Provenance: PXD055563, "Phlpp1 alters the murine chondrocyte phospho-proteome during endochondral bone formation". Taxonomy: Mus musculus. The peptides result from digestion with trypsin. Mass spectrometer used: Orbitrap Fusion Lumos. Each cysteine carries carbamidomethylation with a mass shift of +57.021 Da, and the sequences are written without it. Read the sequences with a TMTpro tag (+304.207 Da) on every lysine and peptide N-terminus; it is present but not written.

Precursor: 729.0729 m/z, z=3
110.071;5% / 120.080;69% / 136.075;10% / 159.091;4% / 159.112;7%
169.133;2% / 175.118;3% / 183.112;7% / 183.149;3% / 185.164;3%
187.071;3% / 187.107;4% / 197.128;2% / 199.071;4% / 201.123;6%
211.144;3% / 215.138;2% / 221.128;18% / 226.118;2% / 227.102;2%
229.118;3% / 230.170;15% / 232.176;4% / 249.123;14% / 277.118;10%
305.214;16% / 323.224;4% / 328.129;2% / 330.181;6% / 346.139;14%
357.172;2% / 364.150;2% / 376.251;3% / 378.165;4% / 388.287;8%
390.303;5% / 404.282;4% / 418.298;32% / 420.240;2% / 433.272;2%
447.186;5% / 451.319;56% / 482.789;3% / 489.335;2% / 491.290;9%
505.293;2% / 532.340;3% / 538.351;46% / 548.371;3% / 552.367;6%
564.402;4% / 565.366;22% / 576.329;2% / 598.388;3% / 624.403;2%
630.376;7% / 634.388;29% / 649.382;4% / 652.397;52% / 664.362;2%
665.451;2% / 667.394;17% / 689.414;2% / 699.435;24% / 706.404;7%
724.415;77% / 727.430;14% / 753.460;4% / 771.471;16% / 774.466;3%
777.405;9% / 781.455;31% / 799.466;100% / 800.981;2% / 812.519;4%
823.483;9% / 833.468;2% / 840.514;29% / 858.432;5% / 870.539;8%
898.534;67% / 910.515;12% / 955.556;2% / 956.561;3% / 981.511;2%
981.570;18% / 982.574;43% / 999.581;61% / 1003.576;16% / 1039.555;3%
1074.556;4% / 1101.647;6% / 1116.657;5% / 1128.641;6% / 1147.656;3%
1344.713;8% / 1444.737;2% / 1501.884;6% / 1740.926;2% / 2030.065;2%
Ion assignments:
| m/z | ion |
|---|---|
| 120.080 | immonium F |
| 159.112 | internal SV-CO |
| 183.112 | internal VT-H2O |
| 187.071 | internal GE |
| 187.107 | internal SV |
| 201.123 | internal VT |
| 221.128 | internal TF-CO |
| 249.123 | internal TF |
| 277.118 | internal FE |
| 305.214 | tag ion |
| 346.139 | internal FES-H2O |
| 364.150 | internal FES |
| 378.165 | internal TFE |
| 390.303 | a1 |
| 418.298 | b1 |
| 451.319 | y1 |
| 538.351 | y2 |
| 565.366 | b2 |
| 624.403 | a3 |
| 634.388 | b3-H2O |
| 649.382 | y3-H2O |
| 652.397 | b3 |
| 667.394 | y3 |
| 706.404 | y4-H2O |
| 724.415 | y4 |
| 771.471 | a4 |
| 781.455 | b4-H2O |
| 799.466 | b4 |
| 823.483 | y5 |
| 870.539 | a5 |
| 898.534 | b5 |
| 910.515 | y6 |
| 981.570 | b6-H2O |
| 999.581 | b6 |
| 1039.555 | y7 |
| 1128.641 | b7-H2O |
| 1344.713 | b9-H2O |
Candidates, best first: {"LFSFVTFESVGESK": "very high"}
Theoretical neutral mass: 2184.1964 Da
Backbone bonds with an ion: 13 of 13
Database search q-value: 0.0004
From protein: Exportin-5 (Xpo5, Q924C1)
Taxon: Mus musculus
Neutral mass: 2184.197 Da
Residues whose order the peaks leave open: none